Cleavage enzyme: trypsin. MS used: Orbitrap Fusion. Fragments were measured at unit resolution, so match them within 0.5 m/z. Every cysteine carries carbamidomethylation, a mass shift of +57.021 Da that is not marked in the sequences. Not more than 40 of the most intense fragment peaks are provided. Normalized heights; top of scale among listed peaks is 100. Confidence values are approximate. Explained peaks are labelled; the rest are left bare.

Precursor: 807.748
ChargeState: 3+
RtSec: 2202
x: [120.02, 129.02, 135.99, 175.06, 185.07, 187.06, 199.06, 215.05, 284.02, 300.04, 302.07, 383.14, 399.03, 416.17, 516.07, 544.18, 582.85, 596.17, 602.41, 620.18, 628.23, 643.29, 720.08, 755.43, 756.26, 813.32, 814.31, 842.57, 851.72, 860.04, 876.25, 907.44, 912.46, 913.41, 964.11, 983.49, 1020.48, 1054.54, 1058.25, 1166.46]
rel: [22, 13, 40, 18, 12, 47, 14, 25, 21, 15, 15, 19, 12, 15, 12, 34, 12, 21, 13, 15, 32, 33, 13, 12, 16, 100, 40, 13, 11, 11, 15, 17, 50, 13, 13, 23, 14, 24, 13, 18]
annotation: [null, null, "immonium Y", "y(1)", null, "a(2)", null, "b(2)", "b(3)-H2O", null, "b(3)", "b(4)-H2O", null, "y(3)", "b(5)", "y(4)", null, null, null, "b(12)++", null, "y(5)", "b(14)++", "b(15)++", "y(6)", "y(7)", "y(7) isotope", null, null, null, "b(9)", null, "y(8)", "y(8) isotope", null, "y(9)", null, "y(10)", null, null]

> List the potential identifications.
  DVSVDGDTSSLYQAAVGLVQLQR, probability 0.99

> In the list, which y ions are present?
y1, y3, y4, y5, y6, y7, y8, y9 and y10.

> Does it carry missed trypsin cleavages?
It has none.